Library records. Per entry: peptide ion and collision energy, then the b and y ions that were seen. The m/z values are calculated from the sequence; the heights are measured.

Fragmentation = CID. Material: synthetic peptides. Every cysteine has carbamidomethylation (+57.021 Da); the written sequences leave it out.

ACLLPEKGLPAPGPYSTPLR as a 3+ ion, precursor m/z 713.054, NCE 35
232.075 5 b2
243.655 1 y4 2+
288.203 2 y2
345.159 18 b3
368.703 2 y6 2+
385.256 3 y3
406.720 3 b7 2+
417.229 8 y7 2+
435.231 4 b8 2+
445.740 3 y8 2+
458.243 23 b4
486.303 8 y4
491.773 9 b9 2+
494.267 71 y9 2+
529.785 3 y10 2+
540.299 10 b10 2+
555.296 6 b5
573.336 8 y5
575.818 21 b11 2+
578.311 59 y11 2+
624.344 7 b12 2+
634.854 3 y12 2+
652.855 9 b13 2+
663.364 7 y13 2+
684.339 8 b6
701.382 27 b14 2+
727.412 4 y14 2+
736.399 8 y6
782.913 7 b15 2+
791.933 4 y15 2+
812.433 4 b7
826.429 4 b16 2+
833.452 16 y7
840.459 100 y16 2+
869.455 6 b8
876.953 8 b17 2+
890.473 18 y8
897.001 32 y17 2+
925.479 6 b18 2+
953.543 40 y18 2+
982.021 4 b19 2+
982.539 41 b9
987.526 37 y9
1033.559 1 y19 2+
1058.563 3 y10
1150.629 30 b11
1155.616 6 y11
1304.703 3 b13

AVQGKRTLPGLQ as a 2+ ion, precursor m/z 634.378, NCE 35
260.160 7 y2
299.171 4 b3
317.182 2 y3
356.193 1 b4
371.222 1 b7 2+
414.235 82 y4
476.290 15 b9 2+
484.288 2 b5
485.296 4 y9 2+
504.801 4 b10 2+
527.319 5 y5
549.325 30 y10 2+
561.343 48 b11 2+
598.859 6 y11 2+
640.389 3 b6
741.437 6 b7
784.468 12 y7
854.521 100 b8
912.562 3 y8
951.573 10 b9
969.584 15 y9
1008.595 5 b10
1097.643 4 y10
1121.679 20 b11

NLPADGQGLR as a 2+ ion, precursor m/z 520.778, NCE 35
228.134 20 b2
345.224 1 y3
407.214 100 y8 2+
463.756 1 y9 2+
511.251 10 b5
530.305 3 y5
645.331 2 y6
716.369 1 y7
813.421 86 y8
866.437 1 b9

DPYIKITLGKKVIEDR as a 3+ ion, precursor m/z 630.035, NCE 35
290.146 43 y2
376.150 29 b3
380.222 29 y6 2+
489.234 14 b4
532.273 43 y4
579.846 29 y10 2+
636.388 14 y11 2+
678.916 14 b12 2+
700.435 86 y12 2+
756.977 100 y13 2+
759.436 43 y6
799.979 57 b14 2+
838.509 43 y14 2+
857.493 57 b15 2+

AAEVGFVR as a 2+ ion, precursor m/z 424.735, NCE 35
143.081 16 b2
175.119 9 y1
272.124 27 b3
274.187 20 y2
353.698 26 y6 2+
371.193 45 b4
389.216 5 y7 2+
428.214 4 b5
478.277 100 y4
575.282 4 b6
577.346 48 y5
674.351 4 b7
706.388 36 y6
777.425 1 y7

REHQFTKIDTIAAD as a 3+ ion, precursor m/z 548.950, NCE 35
205.082 11 y2
276.119 7 y3
349.672 2 b5 2+
423.210 5 b3
464.243 2 b7 2+
490.251 18 y5
520.785 5 b8 2+
578.299 4 b9 2+
611.819 4 y11 2+
628.823 5 b10 2+
685.365 34 b11 2+
698.337 5 b5
720.883 100 b12 2+
756.402 43 b13 2+

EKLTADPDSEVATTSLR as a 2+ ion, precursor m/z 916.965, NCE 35
371.229 5 b3
375.235 2 y3
435.714 1 b8 2+
472.277 2 b4
476.283 2 y4
543.314 2 b5
577.330 4 y5
648.367 7 y6
658.341 24 b6
731.855 1 y14 2+
747.436 6 y7
788.397 3 y15 2+
852.444 9 y16 2+
870.420 6 b8
876.479 3 y8
963.511 15 y9
1078.537 2 y10
1086.495 1 b10
1175.590 100 y11
1185.563 2 b11
1256.600 1 b12
1290.617 20 y12
1357.648 1 b13
1361.654 11 y13
1462.702 11 y14
1575.786 4 y15

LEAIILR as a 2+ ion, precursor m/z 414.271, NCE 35
175.119 2 y1
243.134 48 b2
288.203 6 y2
314.171 14 b3
401.287 21 y3
427.255 5 b4
514.371 16 y4
540.339 2 b5
585.408 100 y5
653.423 2 b6
714.451 5 y6

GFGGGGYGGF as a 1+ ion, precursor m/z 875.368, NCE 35
280.129 2 y3
319.140 2 b4
376.162 2 b5
433.183 7 b6
443.193 14 y4
500.214 12 y5
557.235 14 y6
596.246 30 b7
614.257 21 y7
653.268 27 b8
671.278 100 y8
710.289 25 b9
818.347 3 y9

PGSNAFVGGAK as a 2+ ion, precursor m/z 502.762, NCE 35
147.113 5 y1
155.081 11 b2
216.134 1 y5 2+
218.150 3 y2
242.114 14 b3
275.171 7 y3
325.187 2 y7 2+
332.193 46 y4
356.156 15 b4
382.208 11 y8 2+
425.725 4 y9 2+
427.194 18 b5
431.261 42 y5
454.235 3 y10 2+
574.262 12 b6
578.330 100 y6
649.367 44 y7
673.330 12 b7
730.352 3 b8
763.410 24 y8
787.373 2 b9
850.442 61 y9
858.410 11 b10
907.463 72 y10

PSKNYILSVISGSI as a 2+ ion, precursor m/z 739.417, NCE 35
276.155 8 y3
313.187 4 b3
363.187 22 y4
427.230 3 b4
452.250 3 b8 2+
476.271 47 y5
501.785 9 b9 2+
558.327 20 b10 2+
575.340 32 y6
590.293 30 b5
601.843 32 b11 2+
630.353 10 b12 2+
647.374 5 y12 2+
662.372 54 y7
673.869 90 b13 2+
690.890 11 y13 2+
703.377 86 b6
775.456 47 y8
816.461 95 b7
888.540 13 y9
903.493 51 b8
1002.562 100 b9
1115.646 91 b10
1165.646 1 y11
1202.678 29 b11
1259.699 11 b12
1346.731 3 b13

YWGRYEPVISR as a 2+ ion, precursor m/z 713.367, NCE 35
262.151 7 y2
350.150 11 b2
350.703 2 y6 2+
375.235 4 y3
407.171 2 b3
474.303 2 y4
476.719 4 b7 2+
510.285 4 y8 2+
526.253 4 b8 2+
538.796 12 y9 2+
563.273 21 b4
571.356 100 y5
582.795 4 b9 2+
631.836 6 y10 2+
700.399 18 y6
726.336 7 b5
855.378 87 b6
863.462 55 y7
952.431 1 b7
1051.500 30 b8
1076.585 2 y9
1164.584 35 b9
1251.616 19 b10
1262.664 1 y10

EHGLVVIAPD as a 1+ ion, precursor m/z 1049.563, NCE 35
536.283 5 b5
635.351 11 b6
748.435 27 b7
783.461 1 y8
819.472 100 b8
916.525 2 b9

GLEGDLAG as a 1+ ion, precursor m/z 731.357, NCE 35
300.155 1 b3
357.177 2 b4
432.209 2 y5
472.204 7 b5
561.251 6 y6
585.288 51 b6
656.325 100 b7